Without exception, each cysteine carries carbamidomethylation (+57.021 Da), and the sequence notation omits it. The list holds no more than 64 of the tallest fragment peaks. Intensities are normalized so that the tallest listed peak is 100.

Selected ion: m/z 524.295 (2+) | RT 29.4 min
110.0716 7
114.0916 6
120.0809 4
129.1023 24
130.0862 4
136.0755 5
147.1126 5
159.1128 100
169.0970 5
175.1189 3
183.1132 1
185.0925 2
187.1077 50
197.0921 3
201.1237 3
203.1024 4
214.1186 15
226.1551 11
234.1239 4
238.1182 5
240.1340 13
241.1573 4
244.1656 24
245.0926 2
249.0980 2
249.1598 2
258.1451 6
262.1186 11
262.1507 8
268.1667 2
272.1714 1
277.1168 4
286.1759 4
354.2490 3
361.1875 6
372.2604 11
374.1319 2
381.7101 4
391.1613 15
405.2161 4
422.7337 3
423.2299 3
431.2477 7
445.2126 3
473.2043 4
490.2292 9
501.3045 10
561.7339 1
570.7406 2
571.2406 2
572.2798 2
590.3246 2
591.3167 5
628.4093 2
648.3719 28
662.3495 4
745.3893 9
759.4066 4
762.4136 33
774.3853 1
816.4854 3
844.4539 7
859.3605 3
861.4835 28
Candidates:
1. SVVNFEKPK (high, 99%)
Modified residues: none; Elemental formula: C48H78N12O14; Matched intensity: 81%; From protein: Large ribosomal subunit protein bL9m (MRPL9, Q9BYD2); Residues: 236-244; Organism: Homo sapiens
Peak annotations:
mz,ion
120.0809,imm F
129.1023,y1-H2O
130.0862,y1-NH3
147.1126,y1
159.1128,a2
169.0970,b2-H2O
187.1077,b2
214.1186,internal VN
226.1551,y2-H2O
234.1239,internal NF-CO
240.1340,internal EK-H2O
244.1656,y2
258.1451,internal EK
262.1186,internal NF
268.1667,b3-H2O
277.1168,internal FE
286.1759,b3
354.2490,y3-H2O
361.1875,internal VNF
372.2604,y3
381.7101,y6²⁺
391.1613,internal NFE
405.2161,internal FEK
422.7337,y7-NH3²⁺
431.2477,y7²⁺
490.2292,internal VNFE
501.3045,y4
648.3719,y5
745.3893,y6-NH3
762.4136,y6
844.4539,y7-NH3
861.4835,y7

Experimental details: The sample originates from Homo sapiens. Ion dissociation was performed by HCD.